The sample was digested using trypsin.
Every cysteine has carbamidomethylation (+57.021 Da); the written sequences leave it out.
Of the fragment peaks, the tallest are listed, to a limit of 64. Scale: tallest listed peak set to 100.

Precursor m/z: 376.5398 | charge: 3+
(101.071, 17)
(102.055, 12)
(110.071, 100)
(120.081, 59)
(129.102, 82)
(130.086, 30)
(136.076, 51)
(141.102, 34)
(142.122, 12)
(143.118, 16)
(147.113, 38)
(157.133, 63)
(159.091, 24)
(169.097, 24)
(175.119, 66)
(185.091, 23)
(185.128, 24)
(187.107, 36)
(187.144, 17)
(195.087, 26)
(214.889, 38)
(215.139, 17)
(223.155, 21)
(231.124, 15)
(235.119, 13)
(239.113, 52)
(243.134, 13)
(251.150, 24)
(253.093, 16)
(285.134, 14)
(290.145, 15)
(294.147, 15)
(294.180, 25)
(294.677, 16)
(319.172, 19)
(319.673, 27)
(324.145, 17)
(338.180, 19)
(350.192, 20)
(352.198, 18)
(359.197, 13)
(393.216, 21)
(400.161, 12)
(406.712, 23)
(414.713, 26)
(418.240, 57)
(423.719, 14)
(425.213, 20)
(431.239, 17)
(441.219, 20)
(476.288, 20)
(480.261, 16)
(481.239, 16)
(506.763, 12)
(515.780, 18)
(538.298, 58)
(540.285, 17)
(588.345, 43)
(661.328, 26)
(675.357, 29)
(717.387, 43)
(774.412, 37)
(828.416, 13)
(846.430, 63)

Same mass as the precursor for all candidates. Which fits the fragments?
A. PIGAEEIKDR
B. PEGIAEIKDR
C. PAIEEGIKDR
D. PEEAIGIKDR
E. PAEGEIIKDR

C, namely PAIEEGIKDR.

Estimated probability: 0.99
Labelled peaks:
- y1, 175.119
- y7, 846.430
- y3, 418.240
- y5, 588.345
- y6, 717.387
- a2, 141.102
- y7-H2O++, 414.713
- b2, 169.097
- b4-H2O, 393.216
- y6-H2O++, 350.192
- y9++, 515.780
- y8++, 480.261
- y5++, 294.677
- y2, 290.145
- y7++, 423.719
- y6++, 359.197
- y7-H2O, 828.416
- immonium E, 102.055